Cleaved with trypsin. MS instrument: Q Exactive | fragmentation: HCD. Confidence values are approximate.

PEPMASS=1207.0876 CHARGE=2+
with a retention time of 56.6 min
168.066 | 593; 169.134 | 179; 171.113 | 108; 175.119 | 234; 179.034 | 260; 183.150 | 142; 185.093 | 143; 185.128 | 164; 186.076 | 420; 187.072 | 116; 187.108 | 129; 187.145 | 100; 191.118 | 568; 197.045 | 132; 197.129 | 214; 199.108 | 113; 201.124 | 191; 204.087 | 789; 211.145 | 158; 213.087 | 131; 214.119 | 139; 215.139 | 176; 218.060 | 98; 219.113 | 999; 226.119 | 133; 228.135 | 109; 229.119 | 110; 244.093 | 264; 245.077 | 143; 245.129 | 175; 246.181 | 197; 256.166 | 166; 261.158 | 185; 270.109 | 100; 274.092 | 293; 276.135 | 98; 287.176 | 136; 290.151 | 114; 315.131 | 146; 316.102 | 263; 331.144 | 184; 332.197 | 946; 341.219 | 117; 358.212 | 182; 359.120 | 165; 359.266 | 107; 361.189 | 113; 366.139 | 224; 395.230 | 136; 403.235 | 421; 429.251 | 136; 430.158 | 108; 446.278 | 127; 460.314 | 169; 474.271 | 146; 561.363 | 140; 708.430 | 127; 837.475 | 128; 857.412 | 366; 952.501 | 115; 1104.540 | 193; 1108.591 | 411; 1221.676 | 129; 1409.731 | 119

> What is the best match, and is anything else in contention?
AFLAAGDADGDGMIGVDEFTTLVK (confidence 0.99)

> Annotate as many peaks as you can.
* 246.18 = y2
* 359.27 = y3
* 460.31 = y4
* 561.36 = y5
* 708.43 = y6
* 837.48 = y7
* 952.50 = y8
* 1108.59 = y10
* 1221.68 = y11
* 1409.73 = y13
* 219.11 = b2
* 332.20 = b3
* 403.24 = b4
* 474.27 = b5
* 191.12 = a2
* 446.28 = a5
* 244.09 = internal AGD
* 256.17 = internal LAA
* 315.13 = internal AAGD
* 359.12 = internal GDAD